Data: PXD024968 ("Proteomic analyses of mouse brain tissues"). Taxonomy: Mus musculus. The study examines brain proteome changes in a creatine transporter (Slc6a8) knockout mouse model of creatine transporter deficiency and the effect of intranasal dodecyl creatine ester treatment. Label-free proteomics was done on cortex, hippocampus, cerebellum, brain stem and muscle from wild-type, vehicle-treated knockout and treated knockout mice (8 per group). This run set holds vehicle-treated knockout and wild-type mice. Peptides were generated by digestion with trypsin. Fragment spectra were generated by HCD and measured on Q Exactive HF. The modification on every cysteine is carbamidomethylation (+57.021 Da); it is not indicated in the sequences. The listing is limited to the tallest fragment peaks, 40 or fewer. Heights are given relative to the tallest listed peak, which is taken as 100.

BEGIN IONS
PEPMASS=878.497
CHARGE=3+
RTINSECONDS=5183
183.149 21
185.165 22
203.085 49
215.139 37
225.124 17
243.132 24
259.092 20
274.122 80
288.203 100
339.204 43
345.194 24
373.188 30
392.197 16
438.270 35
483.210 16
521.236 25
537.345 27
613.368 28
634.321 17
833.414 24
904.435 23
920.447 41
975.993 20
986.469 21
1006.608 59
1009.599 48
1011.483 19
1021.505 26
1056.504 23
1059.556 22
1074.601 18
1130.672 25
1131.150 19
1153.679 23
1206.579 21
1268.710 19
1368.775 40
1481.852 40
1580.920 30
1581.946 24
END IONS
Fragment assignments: 288.20 (y(2)); 613.37 (y(5)); 1006.61 (y(9)); 1153.68 (y(10)); 1368.78 (y(12)); 1481.85 (y(13)); 1580.92 (y(14)); 1009.60 (y(18)++); 1130.67 (y(20)++); 203.09 (b(2)); 274.12 (b(3)); 373.19 (b(4)); 345.19 (a(4)); 215.14 (internal IT); 225.12 (internal LE-H2O); 243.13 (internal LE); 339.20 (internal PLQ); 438.27 (internal PLQV); 537.35 (internal PLQVV)
Putative peptide: AMAVLEPLQVVITNFPAPKPLDIR selected as M+1
Reliability: 35%
Other contenders: AMAVLEPLQ[+0.9840]VVITNFPAPKPLDIR, probability 25%; something else, probability 40%
Observed mass: 2632.469 Da (M+1 peak)